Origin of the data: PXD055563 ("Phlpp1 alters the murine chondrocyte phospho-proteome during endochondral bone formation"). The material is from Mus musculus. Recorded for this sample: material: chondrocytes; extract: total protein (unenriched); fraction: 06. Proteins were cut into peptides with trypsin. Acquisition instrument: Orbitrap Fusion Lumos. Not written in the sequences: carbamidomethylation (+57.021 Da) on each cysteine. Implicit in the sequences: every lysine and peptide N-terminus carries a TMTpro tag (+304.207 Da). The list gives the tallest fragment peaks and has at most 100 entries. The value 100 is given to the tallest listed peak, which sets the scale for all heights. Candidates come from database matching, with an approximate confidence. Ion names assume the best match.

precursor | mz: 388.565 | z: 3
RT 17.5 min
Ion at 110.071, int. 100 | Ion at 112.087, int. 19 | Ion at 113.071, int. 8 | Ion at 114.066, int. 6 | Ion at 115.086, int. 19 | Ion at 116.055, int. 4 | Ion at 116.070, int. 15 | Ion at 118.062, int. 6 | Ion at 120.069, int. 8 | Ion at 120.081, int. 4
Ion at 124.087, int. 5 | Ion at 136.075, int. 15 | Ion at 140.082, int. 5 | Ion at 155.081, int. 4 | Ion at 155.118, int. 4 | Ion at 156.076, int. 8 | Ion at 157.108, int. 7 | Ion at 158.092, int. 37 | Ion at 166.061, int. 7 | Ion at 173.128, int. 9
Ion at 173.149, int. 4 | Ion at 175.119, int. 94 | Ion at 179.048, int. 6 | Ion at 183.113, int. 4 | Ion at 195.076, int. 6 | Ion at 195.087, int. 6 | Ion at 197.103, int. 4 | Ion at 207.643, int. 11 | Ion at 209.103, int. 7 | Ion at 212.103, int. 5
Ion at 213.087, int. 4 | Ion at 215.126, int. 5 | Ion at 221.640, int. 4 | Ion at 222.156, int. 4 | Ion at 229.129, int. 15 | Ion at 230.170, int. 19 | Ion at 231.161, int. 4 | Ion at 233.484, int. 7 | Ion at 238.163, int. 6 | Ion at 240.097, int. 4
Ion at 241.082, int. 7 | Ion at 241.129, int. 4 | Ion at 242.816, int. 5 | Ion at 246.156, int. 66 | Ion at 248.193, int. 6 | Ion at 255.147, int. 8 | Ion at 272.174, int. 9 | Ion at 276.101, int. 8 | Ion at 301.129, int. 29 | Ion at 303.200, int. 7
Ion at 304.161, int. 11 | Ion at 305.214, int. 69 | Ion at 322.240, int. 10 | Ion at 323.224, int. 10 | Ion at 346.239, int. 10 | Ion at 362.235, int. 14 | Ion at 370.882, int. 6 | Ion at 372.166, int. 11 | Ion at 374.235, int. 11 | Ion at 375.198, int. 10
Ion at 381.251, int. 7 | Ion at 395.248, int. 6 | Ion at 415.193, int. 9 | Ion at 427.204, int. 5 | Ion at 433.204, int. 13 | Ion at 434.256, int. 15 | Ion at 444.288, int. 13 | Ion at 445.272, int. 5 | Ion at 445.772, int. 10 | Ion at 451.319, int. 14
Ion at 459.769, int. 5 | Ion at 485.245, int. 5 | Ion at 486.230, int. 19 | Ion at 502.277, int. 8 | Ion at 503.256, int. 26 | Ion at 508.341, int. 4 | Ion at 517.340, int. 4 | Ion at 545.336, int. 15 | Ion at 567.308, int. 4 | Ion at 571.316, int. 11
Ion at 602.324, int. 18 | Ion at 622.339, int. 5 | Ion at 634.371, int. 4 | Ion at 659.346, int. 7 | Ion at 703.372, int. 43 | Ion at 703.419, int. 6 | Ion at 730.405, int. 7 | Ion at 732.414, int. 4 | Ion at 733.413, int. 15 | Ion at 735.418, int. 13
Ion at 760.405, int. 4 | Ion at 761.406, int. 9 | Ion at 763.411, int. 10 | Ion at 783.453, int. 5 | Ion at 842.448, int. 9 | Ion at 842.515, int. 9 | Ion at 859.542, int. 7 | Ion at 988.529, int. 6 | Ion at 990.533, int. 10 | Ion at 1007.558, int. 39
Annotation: 175.119 is y(1) +R | 246.156 is y(2) +A | 375.198 is y(3) +E | 503.256 is y(4) +Q | 602.324 is y(5) +V | 703.372 is y(6) +T | 231.161 is b(1) 2+ +R | 395.248 is b(4) 2+ +TVQ | 459.769 is b(5) 2+ +E | 157.108 is y(1)-H2O | 158.092 is y(1)-NH3 | 229.129 is y(2)-NH3 | 485.245 is y(4)-H2O | 486.230 is y(4)-NH3 | 545.336 is b(2)-NH3 | 112.087 is Imm-R-NH3 | 305.214 is cleaved tag
Peptide call: RTVQEAR - firm
Modified residues: only the fixed ones | Chemical formula: C42[13C]7H87N15[15N]2O15 | Cleavages seen: 6 of 6 | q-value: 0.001 | Observed mass: 1162.673 Da | Residues whose order the peaks leave open: none